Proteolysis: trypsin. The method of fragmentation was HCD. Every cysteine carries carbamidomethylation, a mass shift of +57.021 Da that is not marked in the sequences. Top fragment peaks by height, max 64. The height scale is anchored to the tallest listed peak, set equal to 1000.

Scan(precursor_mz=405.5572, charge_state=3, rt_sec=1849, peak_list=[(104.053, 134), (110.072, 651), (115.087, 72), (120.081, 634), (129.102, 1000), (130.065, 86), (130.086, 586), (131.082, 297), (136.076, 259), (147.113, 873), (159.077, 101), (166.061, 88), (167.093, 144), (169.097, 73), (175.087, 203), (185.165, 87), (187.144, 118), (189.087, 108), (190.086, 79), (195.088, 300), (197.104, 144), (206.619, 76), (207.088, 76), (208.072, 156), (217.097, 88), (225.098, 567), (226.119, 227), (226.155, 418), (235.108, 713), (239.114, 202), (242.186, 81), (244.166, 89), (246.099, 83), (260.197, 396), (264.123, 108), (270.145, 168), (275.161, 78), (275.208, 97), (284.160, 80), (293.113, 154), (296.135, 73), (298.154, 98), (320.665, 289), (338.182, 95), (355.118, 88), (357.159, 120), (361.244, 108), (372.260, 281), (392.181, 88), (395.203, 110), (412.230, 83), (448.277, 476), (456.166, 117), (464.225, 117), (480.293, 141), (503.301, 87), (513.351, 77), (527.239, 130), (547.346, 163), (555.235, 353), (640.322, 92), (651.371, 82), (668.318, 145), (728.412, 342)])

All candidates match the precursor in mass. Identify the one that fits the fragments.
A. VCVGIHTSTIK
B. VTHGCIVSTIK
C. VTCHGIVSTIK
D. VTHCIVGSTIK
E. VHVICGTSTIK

B
Matching the b and y ions to the spectrum gives 5 for A, 9 for B, 7 for C, 5 for D and 5 for E.

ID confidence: very strong, 99%
What each peak is: 147.113 y1, 260.197 y2, 361.244 y3, 448.277 y4, 547.346 y5, 338.182 b3, 395.203 b4, 555.235 b5, 668.318 b6, 129.102 y1-H2O, 130.086 y1-NH3, 242.186 y2-H2O, 527.239 a5, 640.322 a6, 296.135 int. THG, 355.118 int. HGC, 456.166 int. THGC, 110.072 immonium H